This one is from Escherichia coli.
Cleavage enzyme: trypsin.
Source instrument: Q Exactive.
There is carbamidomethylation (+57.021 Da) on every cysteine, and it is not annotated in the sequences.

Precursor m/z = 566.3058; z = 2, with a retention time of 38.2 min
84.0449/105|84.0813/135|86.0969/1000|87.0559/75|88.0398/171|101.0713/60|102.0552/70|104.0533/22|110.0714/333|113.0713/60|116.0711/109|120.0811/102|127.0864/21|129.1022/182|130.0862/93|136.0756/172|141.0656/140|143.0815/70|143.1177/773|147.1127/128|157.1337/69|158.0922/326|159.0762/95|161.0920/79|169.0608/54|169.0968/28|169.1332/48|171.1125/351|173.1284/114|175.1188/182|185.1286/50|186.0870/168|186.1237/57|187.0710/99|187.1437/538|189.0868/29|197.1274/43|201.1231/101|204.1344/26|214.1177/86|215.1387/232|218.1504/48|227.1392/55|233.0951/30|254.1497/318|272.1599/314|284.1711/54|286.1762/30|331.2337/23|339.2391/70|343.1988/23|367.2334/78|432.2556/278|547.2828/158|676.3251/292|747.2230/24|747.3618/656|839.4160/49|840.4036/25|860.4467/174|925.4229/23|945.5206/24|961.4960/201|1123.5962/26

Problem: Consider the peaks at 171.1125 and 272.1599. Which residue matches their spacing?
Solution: Gap 101.0474: threonine (T), residue mass 101.0477.

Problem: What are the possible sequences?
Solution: GITLAEDGSLR [high]

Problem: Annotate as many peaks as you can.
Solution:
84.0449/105 [E-H2O immonium]|84.0813/135 [unknown]|86.0969/1000 [L/I immonium]|87.0559/75 [unknown]|88.0398/171 [D immonium]|101.0713/60 [unknown]|102.0552/70 [E immonium]|104.0533/22 [unknown]|110.0714/333 [unknown]|113.0713/60 [unknown]|116.0711/109 [unknown]|120.0811/102 [unknown]|127.0864/21 [unknown]|129.1022/182 [unknown]|130.0862/93 [unknown]|136.0756/172 [unknown]|141.0656/140 [unknown]|143.0815/70 [unknown]|143.1177/773 [a(2)]|147.1127/128 [unknown]|157.1337/69 [int(LA-CO)]|158.0922/326 [y(1)-NH3]|159.0762/95 [unknown]|161.0920/79 [unknown]|169.0608/54 [unknown]|169.0968/28 [unknown]|169.1332/48 [unknown]|171.1125/351 [b(2)]|173.1284/114 [int(SL-CO)]|175.1188/182 [y(1)]|185.1286/50 [int(LA)]|186.0870/168 [unknown]|186.1237/57 [unknown]|187.0710/99 [unknown]|187.1437/538 [int(IT-CO)]|189.0868/29 [unknown]|197.1274/43 [int(IT-H2O)]|201.1231/101 [int(SL)]|204.1344/26 [unknown]|214.1177/86 [unknown]|215.1387/232 [int(IT)]|218.1504/48 [unknown]|227.1392/55 [unknown]|233.0951/30 [unknown]|254.1497/318 [b(3)-H2O]|272.1599/314 [b(3)]|284.1711/54 [unknown]|286.1762/30 [int(TLA)]|331.2337/23 [unknown]|339.2391/70 [unknown]|343.1988/23 [unknown]|367.2334/78 [b(4)-H2O]|432.2556/278 [y(4)]|547.2828/158 [y(5)]|676.3251/292 [y(6)]|747.2230/24 [unknown]|747.3618/656 [y(7)]|839.4160/49 [unknown]|840.4036/25 [unknown]|860.4467/174 [y(8)]|925.4229/23 [unknown]|945.5206/24 [unknown]|961.4960/201 [y(9)]|1123.5962/26 [unknown]

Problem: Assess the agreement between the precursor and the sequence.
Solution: The calculated m/z is 566.3039, so the error is +3.4 ppm.